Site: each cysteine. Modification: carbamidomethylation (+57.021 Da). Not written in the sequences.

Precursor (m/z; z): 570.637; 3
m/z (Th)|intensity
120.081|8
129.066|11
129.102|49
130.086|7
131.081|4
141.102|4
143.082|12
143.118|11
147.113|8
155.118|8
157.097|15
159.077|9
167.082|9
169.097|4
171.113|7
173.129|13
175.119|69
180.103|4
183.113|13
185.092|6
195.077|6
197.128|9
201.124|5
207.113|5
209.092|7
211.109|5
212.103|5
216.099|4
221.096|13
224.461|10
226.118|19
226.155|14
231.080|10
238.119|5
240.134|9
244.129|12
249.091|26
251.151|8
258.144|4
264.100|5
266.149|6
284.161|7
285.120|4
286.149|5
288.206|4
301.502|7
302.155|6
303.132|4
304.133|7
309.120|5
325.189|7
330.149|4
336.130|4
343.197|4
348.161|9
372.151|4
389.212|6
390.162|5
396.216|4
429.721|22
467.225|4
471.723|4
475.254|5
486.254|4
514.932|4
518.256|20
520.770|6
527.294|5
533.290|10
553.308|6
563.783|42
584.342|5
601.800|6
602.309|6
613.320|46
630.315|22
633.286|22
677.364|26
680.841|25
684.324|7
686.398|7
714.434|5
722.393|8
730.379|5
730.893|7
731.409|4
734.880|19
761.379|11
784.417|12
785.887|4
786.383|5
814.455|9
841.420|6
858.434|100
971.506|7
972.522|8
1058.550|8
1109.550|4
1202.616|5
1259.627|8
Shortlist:
1. AAVDKVSFTGSSATGRR | 90%
Matched intensity: 24%
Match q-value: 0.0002
Order not shown by the fragments: S7-R16
What each peak is: {"120.08": "imm(F)", "143.08": "b2", "175.12": "y1", "284.16": "b6-17^2", "303.13": "int. GSSA", "343.20": "int. VDK", "563.78": "y11^2", "584.34": "b6", "602.31": "b13-18^2", "613.32": "y12^2", "677.36": "y13^2", "734.88": "y14^2", "784.42": "y15^2"}
Probably co-isolated: M(+15.99)TVTGGSSLPKDEVDR (3+, m/z 569.95): b2 249.09, b3 348.16, y3 389.21, y4 518.26, y5 633.29, y6 761.38, y7 858.43, y9 1058.55, y12 1259.63

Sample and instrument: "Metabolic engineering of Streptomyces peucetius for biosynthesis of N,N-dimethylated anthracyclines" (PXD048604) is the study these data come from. Sample species: Streptomyces peucetius subsp. caesius. The sample was digested using trypsin. Instrument: Q Exactive HF (fragmentation by HCD).